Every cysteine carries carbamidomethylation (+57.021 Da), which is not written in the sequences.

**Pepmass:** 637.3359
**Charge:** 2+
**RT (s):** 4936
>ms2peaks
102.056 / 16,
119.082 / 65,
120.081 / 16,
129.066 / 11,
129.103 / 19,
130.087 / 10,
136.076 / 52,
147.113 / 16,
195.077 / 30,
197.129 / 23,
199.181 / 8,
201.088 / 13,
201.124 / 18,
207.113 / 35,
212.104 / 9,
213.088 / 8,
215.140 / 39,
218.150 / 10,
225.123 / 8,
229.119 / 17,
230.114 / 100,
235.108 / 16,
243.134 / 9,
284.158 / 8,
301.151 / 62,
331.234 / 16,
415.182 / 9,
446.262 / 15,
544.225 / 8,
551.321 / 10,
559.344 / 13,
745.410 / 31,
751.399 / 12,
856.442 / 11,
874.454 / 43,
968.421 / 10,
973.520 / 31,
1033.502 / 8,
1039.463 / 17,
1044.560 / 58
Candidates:
1) TQAVEGEIDLAK | 0.99
Modifications: none
Elemental formula: C54H92N14O21
Precursor error: +0.9 ppm
Matched intensity: 63%
Bond coverage: 9 of 11
Protein: DNA replication licensing factor MCM5 (MCM5, P33992)
Taxon: Homo sapiens
Measured neutral mass: 1272.657 Da
Order not fixed by the main ion series: T1-Q2, G6-E7
Peak annotations:
ion	m/z
immonium E	102.056
y1-H2O	129.103
y1-NH3	130.087
y1	147.113
y2-NH3	201.124
b2-H2O	212.104
b2-NH3	213.088
internal EI-CO	215.140
y2	218.150
internal EI-H2O	225.123
internal VE	229.119
b2	230.114
internal EI	243.134
b3	301.151
y3	331.234
internal VEGE	415.182
y4	446.262
y5	559.344
y7	745.410
y8-H2O	856.442
y8	874.454
y9	973.520
y10	1044.560

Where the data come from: The sample under study is from Homo sapiens. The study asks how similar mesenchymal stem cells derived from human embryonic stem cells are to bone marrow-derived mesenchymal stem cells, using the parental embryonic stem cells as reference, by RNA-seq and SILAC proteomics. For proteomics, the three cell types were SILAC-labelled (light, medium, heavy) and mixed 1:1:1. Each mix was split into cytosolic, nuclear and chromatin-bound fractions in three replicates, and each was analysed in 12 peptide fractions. Sample conditions: material: cultured cells; method: SILAC triplex (light, medium, heavy), Q Exactive HCD DDA; mixed cell types: embryonic stem cells, embryonic stem cell-derived MSC, bone marrow-derived MSC; extract: cytosolic protein fraction; fraction: 1. Method used for fragmentation: HCD.